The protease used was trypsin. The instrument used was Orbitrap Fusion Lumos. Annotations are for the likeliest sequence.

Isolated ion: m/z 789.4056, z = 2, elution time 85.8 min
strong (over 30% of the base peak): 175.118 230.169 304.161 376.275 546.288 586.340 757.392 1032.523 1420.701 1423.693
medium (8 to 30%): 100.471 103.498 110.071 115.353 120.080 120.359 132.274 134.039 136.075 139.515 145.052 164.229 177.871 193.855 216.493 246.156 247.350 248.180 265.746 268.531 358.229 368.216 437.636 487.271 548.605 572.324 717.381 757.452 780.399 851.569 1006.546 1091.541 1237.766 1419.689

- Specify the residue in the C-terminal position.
  Arginine, symbol R.

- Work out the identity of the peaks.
  y1 = 175.118, y2 = 304.161, y4 = 546.288, y9 = 1091.541, b1 = 358.229, b2 = 487.271, b3 = 586.340, b4 = 717.381, b7 = 1032.523, precursor-H2O++ = 780.399, whole tag = 230.169

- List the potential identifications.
  (+229.16)-QEVMISDLEER
Assignment confidence: 99%
Other contenders: nothing close